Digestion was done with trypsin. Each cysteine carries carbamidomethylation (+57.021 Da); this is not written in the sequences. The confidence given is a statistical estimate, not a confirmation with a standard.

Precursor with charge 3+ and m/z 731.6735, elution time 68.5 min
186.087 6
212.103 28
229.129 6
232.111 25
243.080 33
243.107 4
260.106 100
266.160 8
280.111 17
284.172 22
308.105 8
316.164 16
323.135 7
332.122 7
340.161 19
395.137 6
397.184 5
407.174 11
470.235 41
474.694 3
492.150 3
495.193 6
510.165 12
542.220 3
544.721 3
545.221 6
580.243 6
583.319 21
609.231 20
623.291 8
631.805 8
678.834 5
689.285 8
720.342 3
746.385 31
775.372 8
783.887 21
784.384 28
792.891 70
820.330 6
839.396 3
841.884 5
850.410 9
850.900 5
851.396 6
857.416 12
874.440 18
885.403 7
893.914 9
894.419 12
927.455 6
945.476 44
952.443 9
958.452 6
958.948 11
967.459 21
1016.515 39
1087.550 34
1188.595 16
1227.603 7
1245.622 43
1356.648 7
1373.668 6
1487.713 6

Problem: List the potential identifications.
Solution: VCFSDPNQGTAAAQYIGEHK
Estimated confidence: confident
Alternative assignments: none found

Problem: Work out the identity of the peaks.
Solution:
284.172,y2
470.235,y4
583.319,y5
746.385,y6
874.440,y7
945.476,y8
1016.515,y9
1087.550,y10
1188.595,y11
1245.622,y12
1373.668,y13
1487.713,y14
792.891,y15++
850.410,y16++
893.914,y17++
967.459,y18++
260.106,b2
407.174,b3
609.231,b5
820.330,b7
266.160,y2-H2O
857.416,y7-NH3
1227.603,y12-H2O
1356.648,y13-NH3
678.834,y13-NH3++
783.887,y15-H2O++
784.384,y15-NH3++
841.884,y16-NH3++
885.403,y17-NH3++
958.452,y18-H2O++
958.948,y18-NH3++
232.111,a2
186.087,int QG
212.103,int PN
243.107,int NQ
280.111,int CF-CO
308.105,int CF
340.161,int PNQ
395.137,int CFS
397.184,int PNQG
510.165,int CFSD
894.419,y17++ isotope

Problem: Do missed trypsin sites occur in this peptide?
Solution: Zero.

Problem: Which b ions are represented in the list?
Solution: b2, b3, b5 and b7.

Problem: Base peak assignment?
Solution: m/z 260.106 is b2: the first 2 residues (VC), charge 1+.